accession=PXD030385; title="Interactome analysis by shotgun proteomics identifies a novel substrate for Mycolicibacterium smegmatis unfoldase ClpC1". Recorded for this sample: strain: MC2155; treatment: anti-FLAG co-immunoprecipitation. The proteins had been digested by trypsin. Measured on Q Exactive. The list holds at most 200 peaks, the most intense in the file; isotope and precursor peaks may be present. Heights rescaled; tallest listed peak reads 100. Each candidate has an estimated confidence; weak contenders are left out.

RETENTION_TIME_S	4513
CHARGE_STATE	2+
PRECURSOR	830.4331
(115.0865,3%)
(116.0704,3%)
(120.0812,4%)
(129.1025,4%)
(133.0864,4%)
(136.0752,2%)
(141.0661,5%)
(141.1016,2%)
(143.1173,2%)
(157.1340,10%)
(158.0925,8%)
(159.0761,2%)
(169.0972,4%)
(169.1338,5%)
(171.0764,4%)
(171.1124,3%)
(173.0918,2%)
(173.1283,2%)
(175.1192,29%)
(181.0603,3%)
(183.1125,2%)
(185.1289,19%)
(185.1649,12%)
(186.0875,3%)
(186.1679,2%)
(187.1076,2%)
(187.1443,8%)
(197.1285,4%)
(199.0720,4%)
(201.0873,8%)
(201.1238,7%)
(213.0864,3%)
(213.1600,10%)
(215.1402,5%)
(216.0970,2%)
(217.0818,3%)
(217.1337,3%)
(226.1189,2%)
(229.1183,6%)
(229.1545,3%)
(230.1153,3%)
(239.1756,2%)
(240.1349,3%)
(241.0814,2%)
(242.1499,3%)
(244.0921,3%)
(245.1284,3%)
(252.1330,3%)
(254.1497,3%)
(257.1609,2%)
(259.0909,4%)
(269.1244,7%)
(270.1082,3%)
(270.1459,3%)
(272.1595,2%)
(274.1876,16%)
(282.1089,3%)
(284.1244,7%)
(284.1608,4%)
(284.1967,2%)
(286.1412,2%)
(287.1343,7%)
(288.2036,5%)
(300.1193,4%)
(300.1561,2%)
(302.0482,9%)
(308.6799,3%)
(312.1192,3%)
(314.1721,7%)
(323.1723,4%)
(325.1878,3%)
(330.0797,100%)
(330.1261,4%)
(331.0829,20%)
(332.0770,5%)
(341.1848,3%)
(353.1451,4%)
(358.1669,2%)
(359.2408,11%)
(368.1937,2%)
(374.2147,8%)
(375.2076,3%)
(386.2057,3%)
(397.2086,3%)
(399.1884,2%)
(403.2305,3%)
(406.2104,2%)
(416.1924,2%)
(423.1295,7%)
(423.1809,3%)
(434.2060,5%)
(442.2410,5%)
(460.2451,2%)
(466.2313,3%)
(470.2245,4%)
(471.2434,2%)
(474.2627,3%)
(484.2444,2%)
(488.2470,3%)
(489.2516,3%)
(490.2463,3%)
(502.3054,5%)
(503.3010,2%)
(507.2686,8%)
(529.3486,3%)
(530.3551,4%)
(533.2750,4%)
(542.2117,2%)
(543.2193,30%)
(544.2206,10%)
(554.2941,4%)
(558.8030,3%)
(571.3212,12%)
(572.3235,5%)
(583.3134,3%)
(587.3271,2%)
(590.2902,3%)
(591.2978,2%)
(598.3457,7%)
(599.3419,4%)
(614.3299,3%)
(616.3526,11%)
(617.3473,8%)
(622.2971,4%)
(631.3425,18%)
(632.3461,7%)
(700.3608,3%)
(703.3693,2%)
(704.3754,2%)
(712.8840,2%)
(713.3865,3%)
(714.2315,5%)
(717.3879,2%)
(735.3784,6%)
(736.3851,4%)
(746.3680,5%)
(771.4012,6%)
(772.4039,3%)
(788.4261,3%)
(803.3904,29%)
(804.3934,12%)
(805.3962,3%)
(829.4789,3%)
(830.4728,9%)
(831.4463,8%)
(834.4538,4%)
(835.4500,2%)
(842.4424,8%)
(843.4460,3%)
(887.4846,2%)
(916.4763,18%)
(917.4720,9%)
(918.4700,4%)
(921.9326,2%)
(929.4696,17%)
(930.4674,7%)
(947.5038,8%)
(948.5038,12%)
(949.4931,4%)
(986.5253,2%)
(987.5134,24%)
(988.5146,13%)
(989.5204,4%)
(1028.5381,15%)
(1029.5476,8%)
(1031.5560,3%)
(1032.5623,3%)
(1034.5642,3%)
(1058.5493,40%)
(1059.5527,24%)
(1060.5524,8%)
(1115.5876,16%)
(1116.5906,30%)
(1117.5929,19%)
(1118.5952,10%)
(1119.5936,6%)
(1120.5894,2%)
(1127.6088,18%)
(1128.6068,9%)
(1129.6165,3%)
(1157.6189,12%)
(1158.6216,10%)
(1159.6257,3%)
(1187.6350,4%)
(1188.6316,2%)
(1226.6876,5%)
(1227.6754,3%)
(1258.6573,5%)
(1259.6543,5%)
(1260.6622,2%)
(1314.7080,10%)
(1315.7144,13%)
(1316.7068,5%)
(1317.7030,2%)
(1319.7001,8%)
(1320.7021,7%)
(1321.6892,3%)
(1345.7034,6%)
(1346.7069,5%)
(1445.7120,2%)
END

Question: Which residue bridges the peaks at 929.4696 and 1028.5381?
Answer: Difference 99.0685, in line with valine (V) (residue mass 99.0684).

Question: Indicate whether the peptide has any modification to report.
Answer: No, nothing to report.

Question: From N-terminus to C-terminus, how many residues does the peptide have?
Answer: A total of 16 residues.

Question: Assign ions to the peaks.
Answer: 120.08 Imm-F, 141.07 b2-H2O, 158.09 y1-NH3, 159.08 b2, 175.12 y1, 269.12 b3-H2O, 270.11 b3-NH3, 287.13 b3, 288.20 y2, 359.24 y3, 406.21 a4, 416.19 b4-H2O, 434.21 b4, 533.28 b5, 554.29 y5-NH3, 571.32 y5, 572.32 y5 iso1, 614.33 b6-H2O, 700.36 y6, 771.40 y7, 772.40 y7 iso1, 842.44 y8, 843.45 y8 iso1, 929.47 y9, 930.47 y9 iso1, 1028.54 y10, 1029.55 y10 iso1, 1127.61 y11, 1128.61 y11 iso1, 1129.62 y11 iso2, 1226.69 y12

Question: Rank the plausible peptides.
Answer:
#1 GTQFVVVSAAEPDALR (prob. 0.90)
Likely also present: LAESTVAALGDEVEVR (2+, m/z 829.94): 185.13 b2, 274.19 y2, 314.17 b3, 403.23 y3, 631.34 y5, 746.37 y6, 803.39 y7, 916.48 y8, 987.51 y9, 1058.55 y10, 1157.62 y11, 1345.70 y13